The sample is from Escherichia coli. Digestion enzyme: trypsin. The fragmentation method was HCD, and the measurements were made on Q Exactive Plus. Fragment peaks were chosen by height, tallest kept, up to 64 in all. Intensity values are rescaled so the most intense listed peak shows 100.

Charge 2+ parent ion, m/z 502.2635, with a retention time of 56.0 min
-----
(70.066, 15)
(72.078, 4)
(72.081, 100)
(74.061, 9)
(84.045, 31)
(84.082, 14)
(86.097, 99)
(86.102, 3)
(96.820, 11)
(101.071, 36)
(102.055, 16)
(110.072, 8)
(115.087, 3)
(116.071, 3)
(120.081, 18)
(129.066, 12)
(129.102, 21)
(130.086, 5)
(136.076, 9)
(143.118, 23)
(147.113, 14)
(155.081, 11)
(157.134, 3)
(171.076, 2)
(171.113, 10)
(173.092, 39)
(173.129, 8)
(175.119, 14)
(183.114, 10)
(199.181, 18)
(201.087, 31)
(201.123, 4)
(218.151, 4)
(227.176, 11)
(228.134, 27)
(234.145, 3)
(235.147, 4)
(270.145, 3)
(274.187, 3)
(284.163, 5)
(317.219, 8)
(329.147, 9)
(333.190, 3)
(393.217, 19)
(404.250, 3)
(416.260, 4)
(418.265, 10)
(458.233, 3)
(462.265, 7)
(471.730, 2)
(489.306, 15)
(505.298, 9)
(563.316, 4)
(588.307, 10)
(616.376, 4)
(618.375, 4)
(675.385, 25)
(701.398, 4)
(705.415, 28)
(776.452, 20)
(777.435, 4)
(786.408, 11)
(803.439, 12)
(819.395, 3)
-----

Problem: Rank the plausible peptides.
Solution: AEQWATGLK
Confidence: secure

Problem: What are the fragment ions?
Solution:
y1	147.113
y3	317.219
y4	418.265
y5	489.306
y6	675.385
y7	803.439
b2	201.087
b3	329.147
y1-H2O	129.102
y1-NH3	130.086
y4-NH3++	201.123
y7-NH3	786.408
y7-H2O++	393.217
y8-NH3++	458.233
a2	173.092
T immonium	74.061
E-H2O immonium	84.045
K-NH3 immonium	84.082
L/I immonium	86.097
Q immonium	101.071
E immonium	102.055
Probable second peptide in the scan: GAVASLTSVAK/2 at m/z 502.29, with b2 129.066, y2 218.151, b3 228.134, y4 404.250, y5 505.298, y7 705.415, y8 776.452